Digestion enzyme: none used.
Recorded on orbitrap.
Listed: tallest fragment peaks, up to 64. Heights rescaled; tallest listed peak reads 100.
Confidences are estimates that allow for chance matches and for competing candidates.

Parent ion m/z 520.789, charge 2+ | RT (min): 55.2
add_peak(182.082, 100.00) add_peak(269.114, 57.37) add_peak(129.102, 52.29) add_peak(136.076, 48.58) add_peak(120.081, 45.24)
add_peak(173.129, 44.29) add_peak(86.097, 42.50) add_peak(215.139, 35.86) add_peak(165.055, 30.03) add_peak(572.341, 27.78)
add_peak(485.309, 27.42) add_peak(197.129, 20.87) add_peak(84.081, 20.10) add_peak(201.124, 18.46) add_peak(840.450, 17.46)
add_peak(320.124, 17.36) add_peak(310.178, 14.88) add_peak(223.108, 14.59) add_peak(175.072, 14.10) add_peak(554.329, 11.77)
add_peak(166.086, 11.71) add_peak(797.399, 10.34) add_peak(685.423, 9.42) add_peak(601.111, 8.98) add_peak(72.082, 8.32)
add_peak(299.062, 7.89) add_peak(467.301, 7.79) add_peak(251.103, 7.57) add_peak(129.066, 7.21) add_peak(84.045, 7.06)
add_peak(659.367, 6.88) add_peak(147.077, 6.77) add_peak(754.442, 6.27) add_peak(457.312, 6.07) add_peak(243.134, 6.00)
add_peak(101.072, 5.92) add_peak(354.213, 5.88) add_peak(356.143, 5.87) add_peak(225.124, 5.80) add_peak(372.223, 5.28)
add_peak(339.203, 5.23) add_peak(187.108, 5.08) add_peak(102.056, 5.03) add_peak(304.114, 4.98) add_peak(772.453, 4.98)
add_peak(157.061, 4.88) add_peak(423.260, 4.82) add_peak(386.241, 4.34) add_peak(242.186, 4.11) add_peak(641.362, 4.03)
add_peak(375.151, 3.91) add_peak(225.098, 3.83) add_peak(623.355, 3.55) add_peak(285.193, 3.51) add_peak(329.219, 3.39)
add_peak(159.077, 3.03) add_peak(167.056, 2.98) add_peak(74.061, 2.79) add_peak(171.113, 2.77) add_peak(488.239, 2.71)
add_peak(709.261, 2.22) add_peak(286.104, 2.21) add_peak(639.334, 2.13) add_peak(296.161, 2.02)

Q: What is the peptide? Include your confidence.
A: {"TVKGVSLSSY": 0.99}

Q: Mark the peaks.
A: y1 182.08; y2 269.11; Y immonium 136.08; a2 173.13; L/I immonium 86.10; b6 572.34; b5 485.31; K-NH3 immonium 84.08; b2 201.12; y8 840.45; int(SS) 175.07; b6-H2O 554.33; b7 685.42; V immonium 72.08; b5-H2O 467.30; y2-H2O 251.10; int(SS-CO) 147.08; b8-H2O 754.44; a5 457.31; y3 356.14; int(KGVS) 372.22; int(VS) 187.11; b8 772.45; int(SS-H2O) 157.06; b4 386.24; int(VKG) 285.19; b3 329.22; a1 74.06

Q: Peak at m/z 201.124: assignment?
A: The signal at m/z 201.124 is annotated b2: the first 2 residues (TV), charge 1+.

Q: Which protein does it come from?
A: PRELI domain containing protein 3B (PRELID3B, Q9Y3B1), residues 131 to 140.

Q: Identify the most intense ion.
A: mz=182.082; ion=y1; description=the last residue (Y), charge 1+

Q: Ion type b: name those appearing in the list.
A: b2, b3, b4, b5, b6, b7 and b8.